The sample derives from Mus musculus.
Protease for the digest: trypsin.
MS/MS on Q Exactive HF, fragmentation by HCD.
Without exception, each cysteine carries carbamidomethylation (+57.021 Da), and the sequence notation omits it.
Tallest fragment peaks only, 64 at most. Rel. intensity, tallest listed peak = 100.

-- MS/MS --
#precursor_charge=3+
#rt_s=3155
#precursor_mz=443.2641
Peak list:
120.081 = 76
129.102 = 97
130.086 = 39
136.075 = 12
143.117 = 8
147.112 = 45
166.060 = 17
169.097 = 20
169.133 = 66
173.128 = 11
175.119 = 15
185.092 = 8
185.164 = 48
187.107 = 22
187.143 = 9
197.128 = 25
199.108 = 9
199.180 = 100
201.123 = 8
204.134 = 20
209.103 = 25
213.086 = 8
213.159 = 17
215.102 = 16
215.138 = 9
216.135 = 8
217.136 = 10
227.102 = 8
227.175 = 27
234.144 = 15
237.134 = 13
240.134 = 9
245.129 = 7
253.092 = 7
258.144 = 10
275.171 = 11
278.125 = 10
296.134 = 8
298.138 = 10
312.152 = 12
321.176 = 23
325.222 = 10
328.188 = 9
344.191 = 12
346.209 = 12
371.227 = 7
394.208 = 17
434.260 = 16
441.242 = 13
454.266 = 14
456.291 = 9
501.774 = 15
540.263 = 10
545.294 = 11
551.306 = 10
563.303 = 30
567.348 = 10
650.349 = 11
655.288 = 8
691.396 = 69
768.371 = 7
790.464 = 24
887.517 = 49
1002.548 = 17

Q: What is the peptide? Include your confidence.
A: LLVDPVKEISSK
Chance of being right: 99%
Competing matches: none

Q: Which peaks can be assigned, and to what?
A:
199.180	a2
129.102	y1-H2O
691.396	y6
887.517	y8
147.112	y1
130.086	y1-NH3
563.303	y5
227.175	b2
790.464	y7
321.176	y3
1002.548	y9
434.260	y4
501.774	y9^2+
234.144	y2
454.266	internal-PVKE
312.152	internal-VDP
545.294	y5-H2O
567.348	internal-PVKEI
551.306	y10^2+
325.222	internal-PVK
328.188	internal-LVD
216.135	y2-H2O
371.227	internal-KEI